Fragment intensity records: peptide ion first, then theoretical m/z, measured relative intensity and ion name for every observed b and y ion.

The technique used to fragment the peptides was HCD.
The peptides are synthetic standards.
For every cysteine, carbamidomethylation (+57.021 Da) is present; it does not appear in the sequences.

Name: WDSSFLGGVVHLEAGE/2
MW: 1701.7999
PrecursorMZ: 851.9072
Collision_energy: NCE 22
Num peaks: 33
148.060 97 y1
205.082 85 y2
276.119 254 y3
302.114 207 b2
389.146 103 b3
405.162 78 y4
476.178 59 b4
518.246 60 y5
623.246 144 b5
655.305 226 y6
701.354 101 y14^2
714.351 224 b13^2
736.330 277 b6
749.870 516 b14^2
754.373 246 y7
758.868 31 y15^2
778.381 216 b15^2
793.352 58 b7
850.373 27 b8
853.441 94 y8
910.463 208 y9
949.441 112 b9
967.484 999 y10
1048.510 85 b10
1080.568 442 y11
1185.569 47 b11
1227.637 143 y12
1298.653 60 b12
1314.669 81 y13
1401.701 186 y14
1427.695 136 b13
1498.733 38 b14
1516.728 45 y15

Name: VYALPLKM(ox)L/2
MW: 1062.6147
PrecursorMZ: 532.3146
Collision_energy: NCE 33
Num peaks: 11
132.102 56 y1
263.139 782 b2
279.137 89 y2
309.188 57 y5^2
334.176 690 b3
407.232 262 y3
520.316 58 y4
617.369 999 y5
730.453 143 y6
801.490 146 y7
964.554 53 y8

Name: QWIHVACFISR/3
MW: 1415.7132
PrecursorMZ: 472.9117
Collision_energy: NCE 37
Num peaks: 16
175.119 577 y1
262.151 836 y2
283.148 60 b4^2
315.145 45 b2
341.671 13 y5^2
375.235 942 y3
377.189 44 y6^2
428.229 35 b3
495.253 144 y8^2
522.303 875 y4
565.288 71 b4
682.334 769 y5
735.394 62 b6
753.371 999 y6
852.440 423 y7
989.499 95 y8

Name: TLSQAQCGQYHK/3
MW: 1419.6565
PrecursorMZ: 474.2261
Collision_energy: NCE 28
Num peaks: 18
147.113 56 y1
215.139 261 b2
284.172 57 y2
302.171 21 b3
316.661 12 y5^2
396.677 32 y6^2
447.235 55 y3
460.706 34 y7^2
496.224 167 y8^2
560.254 57 y9^2
575.294 22 y4
603.770 999 y10^2
632.315 105 y5
660.312 57 y11^2
792.346 158 y6
920.404 76 y7
974.436 21 b9
991.441 212 y8

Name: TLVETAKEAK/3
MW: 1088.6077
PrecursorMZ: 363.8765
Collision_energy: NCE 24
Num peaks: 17
147.113 40 y1
215.139 173 b2
218.150 144 y2
238.147 2 y4^2
273.666 3 y5^2
314.207 6 b3
324.190 90 y6^2
347.193 27 y3
388.711 149 y7^2
438.245 999 y8^2
443.250 7 b4
475.287 49 y4
494.787 251 y9^2
546.325 80 y5
647.372 461 y6
776.415 284 y7
875.483 17 y8

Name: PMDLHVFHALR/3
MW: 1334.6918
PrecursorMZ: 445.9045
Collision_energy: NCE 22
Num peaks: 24
175.119 97 y1
229.101 104 b2
248.653 105 y4^2
288.203 25 y2
297.639 210 b5^2
322.187 124 y5^2
344.127 114 b3
347.173 255 b6^2
359.240 113 y3
371.722 208 y6^2
420.707 85 b7^2
440.251 286 y7^2
457.212 23 b4
489.237 54 b8^2
496.299 288 y4
496.793 259 y8^2
524.755 56 b9^2
554.307 939 y9^2
594.270 201 b5
619.827 999 y10^2
643.367 386 y5
693.339 85 b6
742.436 109 y6
840.407 17 b7

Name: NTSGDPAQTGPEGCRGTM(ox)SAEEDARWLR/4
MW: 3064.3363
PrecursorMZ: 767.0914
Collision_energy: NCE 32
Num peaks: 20
175.119 100 y1
216.098 379 b2
303.130 23 b3
351.214 255 y5^2
408.727 35 y6^2
473.249 33 y7^2
475.178 59 b5
573.289 17 y9^2
637.625 38 y16^3
712.990 57 y18^3
731.997 151 y19^3
740.846 17 y12^2
765.680 199 y20^3
808.366 132 y21^3
832.045 105 y22^3
864.396 999 y23^3
902.738 61 y24^3
921.745 219 y25^3
950.756 311 y26^3
1097.492 19 y19^2